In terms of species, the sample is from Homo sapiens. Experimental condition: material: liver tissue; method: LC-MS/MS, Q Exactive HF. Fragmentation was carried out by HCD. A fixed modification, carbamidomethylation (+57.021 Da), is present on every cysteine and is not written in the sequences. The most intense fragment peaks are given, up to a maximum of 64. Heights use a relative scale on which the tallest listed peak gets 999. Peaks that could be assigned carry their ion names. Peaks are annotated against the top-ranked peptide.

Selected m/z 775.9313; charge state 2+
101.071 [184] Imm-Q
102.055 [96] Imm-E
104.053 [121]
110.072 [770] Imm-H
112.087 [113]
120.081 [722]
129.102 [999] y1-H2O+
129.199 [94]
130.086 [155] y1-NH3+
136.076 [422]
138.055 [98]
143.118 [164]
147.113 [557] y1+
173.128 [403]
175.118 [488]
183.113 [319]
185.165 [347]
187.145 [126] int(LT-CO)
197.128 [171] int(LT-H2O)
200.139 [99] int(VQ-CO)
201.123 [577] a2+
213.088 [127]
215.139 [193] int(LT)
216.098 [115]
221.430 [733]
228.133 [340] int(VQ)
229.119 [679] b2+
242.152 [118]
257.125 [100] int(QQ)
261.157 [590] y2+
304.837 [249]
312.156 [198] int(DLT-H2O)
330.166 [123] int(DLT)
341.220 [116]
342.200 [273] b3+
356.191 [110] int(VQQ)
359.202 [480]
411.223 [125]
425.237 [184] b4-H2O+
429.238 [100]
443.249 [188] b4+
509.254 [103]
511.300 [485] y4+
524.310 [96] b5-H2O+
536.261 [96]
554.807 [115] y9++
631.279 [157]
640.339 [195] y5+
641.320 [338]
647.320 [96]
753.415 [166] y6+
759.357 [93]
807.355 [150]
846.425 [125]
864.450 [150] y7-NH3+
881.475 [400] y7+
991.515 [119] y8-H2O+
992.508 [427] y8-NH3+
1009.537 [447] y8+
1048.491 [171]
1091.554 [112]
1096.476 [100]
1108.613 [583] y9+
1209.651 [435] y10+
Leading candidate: LDLTVQQIEHLNK (99%)
Chemical formula: C68H115N19O22 | Calculated mass: 1549.8464 Da | Mass error: +1.1 ppm | Intensity explained: 60% | Cleavages seen: 10 of 12 | Taxon: Homo sapiens | Neutral mass: 1549.848 Da